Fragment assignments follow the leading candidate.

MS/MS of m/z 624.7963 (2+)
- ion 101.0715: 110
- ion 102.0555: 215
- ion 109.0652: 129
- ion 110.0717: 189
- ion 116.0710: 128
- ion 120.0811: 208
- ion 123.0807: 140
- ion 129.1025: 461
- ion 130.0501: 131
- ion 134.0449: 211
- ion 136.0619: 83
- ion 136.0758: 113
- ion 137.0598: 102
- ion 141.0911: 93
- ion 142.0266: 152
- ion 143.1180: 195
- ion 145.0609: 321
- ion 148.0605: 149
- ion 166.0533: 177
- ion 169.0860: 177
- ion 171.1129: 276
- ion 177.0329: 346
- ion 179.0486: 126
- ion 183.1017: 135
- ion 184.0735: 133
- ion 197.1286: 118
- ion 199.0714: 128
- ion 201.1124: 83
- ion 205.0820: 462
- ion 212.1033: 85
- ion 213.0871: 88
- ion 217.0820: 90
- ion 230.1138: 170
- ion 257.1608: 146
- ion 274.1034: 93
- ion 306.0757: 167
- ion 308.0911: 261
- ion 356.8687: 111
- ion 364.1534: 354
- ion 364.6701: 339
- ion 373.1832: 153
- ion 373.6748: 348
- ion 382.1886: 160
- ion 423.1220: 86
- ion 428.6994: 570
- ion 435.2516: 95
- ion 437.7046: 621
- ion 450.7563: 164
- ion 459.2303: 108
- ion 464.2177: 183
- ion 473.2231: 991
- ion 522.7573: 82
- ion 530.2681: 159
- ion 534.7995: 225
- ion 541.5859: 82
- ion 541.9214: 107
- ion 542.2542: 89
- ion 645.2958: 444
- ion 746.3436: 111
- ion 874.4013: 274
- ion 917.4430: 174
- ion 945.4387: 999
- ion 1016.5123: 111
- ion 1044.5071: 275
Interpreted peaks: 134.04 y1 +D, 205.08 y2 +A, 459.23 b5, 530.27 b6 +A, 645.30 b7 +D, 746.34 b8 +T, 373.67 b8^2, 874.40 b9 +Q, 437.70 b9^2, 945.44 b10 +A, 473.22 b10^2, 1044.51 b11 +V, 522.76 b11^2, 364.67 b8-H2O^2, 428.70 b9-H2O^2, 464.22 b10-H2O^2, 917.44 a10, 1016.51 a11, 143.12 internal AV-CO, 145.06 internal SG, 171.11 internal AV, 199.07 internal DT-H2O, 212.10 internal TQ-H2O, 217.08 internal DT, 230.11 internal TQ, 101.07 Q immonium
Top hit: RSGSAADTQAVAD
ID confidence: 0.99
PTMs: none
Formula: C48H81N17O22
Calculated mass: 1247.5742 Da
Precursor error: +3.1 ppm
Bonds covered: 8 of 12
Species: Mus musculus
Neutral mass: 1247.578 Da
Residues whose order the peaks leave open: R1-A5

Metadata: Derived from Mus musculus. Conditions of this sample: material: brain; strain: C57BL/KS; genotype: Lepr db/+; health: lean control; time: age 15 weeks. Protease digestion: not performed. Frag. method: HCD.